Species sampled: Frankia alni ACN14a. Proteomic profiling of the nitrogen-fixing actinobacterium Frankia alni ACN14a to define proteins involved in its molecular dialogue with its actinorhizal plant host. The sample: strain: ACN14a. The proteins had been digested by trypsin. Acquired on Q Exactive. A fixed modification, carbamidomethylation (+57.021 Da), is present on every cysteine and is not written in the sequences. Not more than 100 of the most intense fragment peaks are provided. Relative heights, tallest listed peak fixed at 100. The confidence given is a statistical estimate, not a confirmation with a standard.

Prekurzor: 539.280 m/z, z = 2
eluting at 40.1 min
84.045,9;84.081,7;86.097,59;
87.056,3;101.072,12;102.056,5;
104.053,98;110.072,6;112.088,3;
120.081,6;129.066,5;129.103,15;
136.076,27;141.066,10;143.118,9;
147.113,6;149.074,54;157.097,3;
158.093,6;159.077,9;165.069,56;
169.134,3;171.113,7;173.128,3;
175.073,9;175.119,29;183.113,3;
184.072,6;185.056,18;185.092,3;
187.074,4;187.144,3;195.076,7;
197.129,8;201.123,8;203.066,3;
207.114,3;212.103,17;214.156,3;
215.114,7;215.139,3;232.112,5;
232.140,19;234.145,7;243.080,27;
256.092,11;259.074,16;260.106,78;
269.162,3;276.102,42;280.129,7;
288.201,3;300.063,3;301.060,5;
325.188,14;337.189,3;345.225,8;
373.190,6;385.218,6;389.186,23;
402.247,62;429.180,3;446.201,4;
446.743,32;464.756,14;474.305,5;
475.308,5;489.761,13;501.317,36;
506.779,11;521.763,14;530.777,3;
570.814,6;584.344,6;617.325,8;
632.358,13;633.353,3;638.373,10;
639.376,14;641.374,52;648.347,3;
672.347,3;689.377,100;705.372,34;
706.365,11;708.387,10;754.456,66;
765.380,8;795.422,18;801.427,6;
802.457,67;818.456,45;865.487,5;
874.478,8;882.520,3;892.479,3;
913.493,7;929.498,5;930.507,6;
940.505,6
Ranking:
#1 M[+15.9949]QLGMVGLGR 99%
PTMs: oxidation on M1
Backbone bonds with an ion: 8 of 9
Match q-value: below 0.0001
Protein: 6-phosphogluconate dehydrogenase (gnd, Q0RQF3)
Position in protein: 1-10
Observed mass: 1076.545 Da
Stretches of unproven order: M1-Q2
Assigned peaks:
immonium Q-NH3	84.045
immonium L/I	86.097
immonium Q	101.072
immonium M	104.053
immonium R-NH3	112.088
y(1)-NH3	158.093
y(1)	175.119
b(2)-CH4SO	212.103
y(2)-NH3	215.114
y(2)	232.140
b(2)-NH3	259.074
b(2)	276.102
b(3)-CH4SO	325.188
y(3)	345.225
y(4)-NH3	385.218
b(3)	389.186
y(4)	402.247
b(4)-NH3	429.180
y(5)	501.317
y(6)	632.358
y(7)-NH3	672.347
y(7)	689.377
y(8)	802.457
y(9)-NH3	913.493